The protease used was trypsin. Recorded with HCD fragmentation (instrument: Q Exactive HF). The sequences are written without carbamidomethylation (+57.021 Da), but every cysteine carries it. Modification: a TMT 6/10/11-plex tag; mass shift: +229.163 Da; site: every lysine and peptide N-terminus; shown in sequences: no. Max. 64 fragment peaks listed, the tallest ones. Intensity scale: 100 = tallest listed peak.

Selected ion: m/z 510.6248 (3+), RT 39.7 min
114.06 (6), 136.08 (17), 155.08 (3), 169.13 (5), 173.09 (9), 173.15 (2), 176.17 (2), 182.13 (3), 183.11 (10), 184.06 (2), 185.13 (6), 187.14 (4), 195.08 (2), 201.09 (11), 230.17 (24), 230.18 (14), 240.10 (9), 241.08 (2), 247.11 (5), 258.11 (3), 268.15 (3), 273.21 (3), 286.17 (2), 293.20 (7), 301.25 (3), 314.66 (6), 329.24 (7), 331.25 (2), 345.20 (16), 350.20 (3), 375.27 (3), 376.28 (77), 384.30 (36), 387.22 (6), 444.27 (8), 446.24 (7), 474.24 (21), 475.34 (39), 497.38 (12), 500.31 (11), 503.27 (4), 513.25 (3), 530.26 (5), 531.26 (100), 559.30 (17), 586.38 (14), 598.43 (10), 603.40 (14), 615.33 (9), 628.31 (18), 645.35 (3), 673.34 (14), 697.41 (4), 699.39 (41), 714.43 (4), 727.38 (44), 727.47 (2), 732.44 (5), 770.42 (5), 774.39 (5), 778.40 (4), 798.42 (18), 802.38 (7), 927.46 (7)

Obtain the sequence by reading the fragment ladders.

The precursor at m/z 510.6248 with charge 3+ has a neutral mass of 1528.853 Da.

y ladder (C-terminus first), start = water + proton (19.018):
y1 376.28: +357.26 = K(+229.16)
y2 475.34: +99.06 = V
y3 603.40: +128.06 = Q
y4 732.44: +129.04 = E
From the final y ion to the whole peptide (MH+): 797.42 = a gap, not read here

Here is the b series, read from the N-terminus and starting from a proton (1.007):
b1 345.20: +344.19 = D with the terminal +229.16
b2 474.24: +129.04 = E
b3 531.26: +57.02 = G
b4 628.31: +97.05 = P
b5 727.38: +99.07 = V
b6 798.42: +71.04 = A
b7 927.46: +129.04 = E
From the final b ion to the full peptide (MH+, water subtracted): 584.39 = a gap, not read here

DEGPVAEQVK matches; calculated mass 1528.850 Da.

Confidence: confident, 99%
Assignments: 155.08 internal-GP, 173.09 internal-AE-CO, 201.09 internal-AE, 230.17 intact tag, 240.10 internal-EQ-H2O, 258.11 internal-EQ, 345.20 b1, 376.28 y1, 446.24 a2, 474.24 b2, 475.34 y2, 500.31 y7 2+, 503.27 a3, 513.25 b3-H2O, 531.26 b3, 586.38 y3-NH3, 603.40 y3, 628.31 b4, 699.39 a5, 714.43 y4-H2O, 727.38 b5, 732.44 y4, 770.42 a6, 798.42 b6, 927.46 b7